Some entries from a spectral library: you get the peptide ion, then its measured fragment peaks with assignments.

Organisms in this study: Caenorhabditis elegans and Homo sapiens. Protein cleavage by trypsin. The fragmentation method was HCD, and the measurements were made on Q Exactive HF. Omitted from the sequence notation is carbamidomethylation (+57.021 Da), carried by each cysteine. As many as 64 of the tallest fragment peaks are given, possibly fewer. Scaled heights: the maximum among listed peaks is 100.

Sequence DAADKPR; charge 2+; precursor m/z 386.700
60.045 13
60.056 9
64.220 2
70.029 3
70.065 10 imm. P
70.803 4
84.044 4
84.081 20 imm. K-17
86.060 3
86.096 11
88.039 11 a1
97.999 3
102.054 7
107.003 3
110.071 12
110.633 3
112.087 6 imm. R-17
114.055 3
115.086 11 internal-AA-28
125.877 3
128.081 18
129.065 5
129.102 28
130.085 4
139.345 3
141.065 11
142.049 3
143.081 5 internal-AA
147.076 5
147.113 12
153.619 3
158.092 5 y1-17
159.076 100 a2
159.099 4
173.178 3
175.119 21 y1
187.071 59 b2
213.123 18
218.149 5
221.974 4
226.118 4
240.097 4 b3-18
241.118 17
244.164 6
255.145 4 y2-17
258.108 7 b3
258.144 4
259.129 3
272.171 34 y2
293.669 4 y5(2+)
303.658 10
369.215 9
400.265 42 y3
510.208 3
515.292 17 y4
556.261 3
586.331 15 y5
Probability correct: 98%

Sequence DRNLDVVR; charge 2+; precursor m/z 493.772
70.065 16
72.081 25 imm. V
84.044 7
84.081 5
86.096 15 imm. L/I
87.055 3 imm. N
88.039 7 a1
91.054 3
101.071 3
102.055 5
110.071 6
112.087 4 imm. R-17
115.086 4
116.070 3
119.049 4
120.081 7
129.102 8
130.086 4
136.076 100
142.097 2
143.118 2
147.044 2
147.113 8
157.108 2 y1-18
158.092 11 y1-17
173.128 9
175.119 50 y1
175.136 2
201.123 2
207.113 6
217.079 2
233.092 13
235.111 3
245.076 3
251.102 12
255.109 7 b2-17
257.160 4 y2-17
260.196 4
269.124 2
272.134 3 b2
274.187 3 y2
279.098 10
286.150 4
303.175 6
303.643 5
369.152 3 b3-17
373.255 21 y3
433.217 3
436.257 5 y7(2+)
450.244 11
488.281 4 y4
499.260 5 b4
504.263 2
579.289 8
601.363 3 y5
614.289 18 b5
690.318 4
708.329 13
713.356 9 b6
715.411 5 y6
716.404 2
784.428 3 a7
812.428 3 b7
823.358 9
Probability correct: 99%